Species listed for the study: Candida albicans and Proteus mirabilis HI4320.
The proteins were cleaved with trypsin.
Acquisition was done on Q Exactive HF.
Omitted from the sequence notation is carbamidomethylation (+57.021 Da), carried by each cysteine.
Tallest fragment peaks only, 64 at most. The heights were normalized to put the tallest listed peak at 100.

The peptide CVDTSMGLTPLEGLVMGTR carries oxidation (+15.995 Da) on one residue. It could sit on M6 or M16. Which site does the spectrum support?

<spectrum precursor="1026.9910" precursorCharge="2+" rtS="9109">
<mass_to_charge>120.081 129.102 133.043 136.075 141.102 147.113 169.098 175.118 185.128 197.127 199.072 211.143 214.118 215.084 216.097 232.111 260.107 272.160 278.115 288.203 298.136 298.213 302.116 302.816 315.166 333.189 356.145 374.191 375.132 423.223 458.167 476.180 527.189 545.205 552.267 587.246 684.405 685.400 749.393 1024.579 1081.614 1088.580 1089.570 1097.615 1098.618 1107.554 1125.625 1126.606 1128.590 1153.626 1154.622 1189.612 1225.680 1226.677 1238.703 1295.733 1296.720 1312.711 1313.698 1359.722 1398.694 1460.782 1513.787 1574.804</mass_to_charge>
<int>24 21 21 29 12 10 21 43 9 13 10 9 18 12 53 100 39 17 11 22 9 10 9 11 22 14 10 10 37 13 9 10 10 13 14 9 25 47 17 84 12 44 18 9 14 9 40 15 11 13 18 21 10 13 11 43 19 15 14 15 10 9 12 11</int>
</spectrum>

y7 at 749.393, y10 at 1088.580 and y11 at 1189.612 can be explained by M16 but not by M6. So it is M16: CVDTSMGLTPLEGLVM[Oxidation]GTR.

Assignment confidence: 0.99
Marked peaks: 133.043 -> a1 | 175.118 -> y1 | 232.111 -> a2 | 260.107 -> b2 | 272.160 -> int. GLT | 333.189 -> y3 | 375.132 -> b3 | 458.167 -> b4-18 | 476.180 -> b4 | 545.205 -> b5-18 | 685.400 -> y7-64 | 749.393 -> y7 | 1024.579 -> y10-64 | 1088.580 -> y10 | 1125.625 -> y11-64 | 1189.612 -> y11 | 1238.703 -> y12-64 | 1295.733 -> y13-64 | 1359.722 -> y13